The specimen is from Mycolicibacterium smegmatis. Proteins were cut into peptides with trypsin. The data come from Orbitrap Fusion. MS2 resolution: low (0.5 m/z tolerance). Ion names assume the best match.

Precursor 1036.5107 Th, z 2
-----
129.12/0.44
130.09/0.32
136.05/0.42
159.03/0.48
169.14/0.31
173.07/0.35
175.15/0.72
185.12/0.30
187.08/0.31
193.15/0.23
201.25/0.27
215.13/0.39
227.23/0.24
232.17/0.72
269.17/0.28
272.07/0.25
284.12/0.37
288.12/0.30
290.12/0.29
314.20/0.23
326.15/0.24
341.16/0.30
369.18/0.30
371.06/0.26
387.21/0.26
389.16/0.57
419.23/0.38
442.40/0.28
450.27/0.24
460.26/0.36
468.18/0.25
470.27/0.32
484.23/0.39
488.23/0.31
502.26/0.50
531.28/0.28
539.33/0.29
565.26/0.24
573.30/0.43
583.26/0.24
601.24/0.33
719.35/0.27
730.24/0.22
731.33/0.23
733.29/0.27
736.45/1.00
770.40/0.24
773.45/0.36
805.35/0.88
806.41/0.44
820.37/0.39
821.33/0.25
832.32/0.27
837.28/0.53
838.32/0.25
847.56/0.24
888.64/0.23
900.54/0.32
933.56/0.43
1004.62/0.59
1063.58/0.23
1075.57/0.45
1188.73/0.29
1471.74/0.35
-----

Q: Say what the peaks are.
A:
- 175.15: y1
- 187.08: a2
- 215.13: b2
- 272.07: b3 or y2-H2O
- 290.12: y2
- 369.18: b4-H2O
- 387.21: b4
- 419.23: y3
- 484.23: b5-H2O
- 502.26: b5
- 573.30: a6
- 583.26: b6-H2O
- 601.24: b6
- 719.35: y6
- 736.45: y14++
- 820.37: y7
- 821.33: y7 M+1
- 933.56: y8
- 1004.62: y9
- 1075.57: y10
- 1188.73: y11
- 1471.74: y14

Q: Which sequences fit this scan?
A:
- LTGDDVPADLAALTGKDEDR (near certain, 99%)

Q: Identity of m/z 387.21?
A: m/z 387.21 is assigned as b4, that is, the first 4 residues (LTGD), charge 1+.

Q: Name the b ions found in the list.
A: b2, b4, b5 and b6.

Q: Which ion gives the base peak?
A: mz=736.45; ion=y14++; description=the last 14 residues (PADLAALTGKDEDR), charge 2+

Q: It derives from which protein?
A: 2,3,4,5-tetrahydropyridine-2,6-dicarboxylate N-succinyltransferase (dapD, A0R2G5), residues 39 to 58.